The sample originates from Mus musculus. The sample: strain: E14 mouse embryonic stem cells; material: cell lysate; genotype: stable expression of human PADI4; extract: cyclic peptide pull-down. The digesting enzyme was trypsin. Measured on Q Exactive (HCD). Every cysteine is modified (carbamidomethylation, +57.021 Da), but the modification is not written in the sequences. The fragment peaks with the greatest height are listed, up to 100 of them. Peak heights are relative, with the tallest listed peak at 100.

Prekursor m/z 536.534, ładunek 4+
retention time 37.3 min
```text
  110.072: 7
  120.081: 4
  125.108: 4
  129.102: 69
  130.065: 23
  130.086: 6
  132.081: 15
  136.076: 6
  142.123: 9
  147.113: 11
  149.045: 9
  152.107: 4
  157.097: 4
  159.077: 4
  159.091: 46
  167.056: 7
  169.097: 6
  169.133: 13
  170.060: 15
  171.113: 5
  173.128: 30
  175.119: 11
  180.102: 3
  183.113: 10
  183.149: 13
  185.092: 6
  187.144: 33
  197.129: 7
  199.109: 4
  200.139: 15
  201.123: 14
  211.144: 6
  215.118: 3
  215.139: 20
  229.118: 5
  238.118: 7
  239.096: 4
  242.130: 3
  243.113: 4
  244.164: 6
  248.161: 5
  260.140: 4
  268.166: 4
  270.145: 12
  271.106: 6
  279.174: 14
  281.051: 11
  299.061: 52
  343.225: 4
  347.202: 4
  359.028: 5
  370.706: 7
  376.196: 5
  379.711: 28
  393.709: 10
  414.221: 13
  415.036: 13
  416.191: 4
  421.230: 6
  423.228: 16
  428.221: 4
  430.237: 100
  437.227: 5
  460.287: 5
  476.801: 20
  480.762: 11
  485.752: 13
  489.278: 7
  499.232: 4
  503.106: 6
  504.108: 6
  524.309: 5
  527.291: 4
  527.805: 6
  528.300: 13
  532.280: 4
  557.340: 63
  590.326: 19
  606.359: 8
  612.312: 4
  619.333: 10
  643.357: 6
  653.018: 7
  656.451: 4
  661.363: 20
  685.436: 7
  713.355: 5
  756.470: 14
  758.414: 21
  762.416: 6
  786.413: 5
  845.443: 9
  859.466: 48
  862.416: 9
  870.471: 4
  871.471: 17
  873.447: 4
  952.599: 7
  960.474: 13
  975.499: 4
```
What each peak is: y1 175.119; y3 347.202; y4 460.287; y5 557.340; y5^2+ 279.174; y6 685.436; y6^2+ 343.225; y7 756.470; y9 952.599; y9^2+ 476.801; y12^2+ 606.359; y18^3+ 619.333; y19^3+ 653.018; a2 260.140; precursor-NH3^4+ 532.280; imm W 159.091
Peptide candidates:
  WTGETNDKSTAPVAKPLATR (secure)
Modifications: none
Formula: C93H151N27O31
Calculated mass: 2142.1069 Da
Intensity explained: 19%
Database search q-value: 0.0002
From protein: Polycomb protein Suz12 (Suz12, Q80U70)
Location: 363-382
Residues the ladder does not order: G3-K8, S9-A11, P12-V13, A18-T19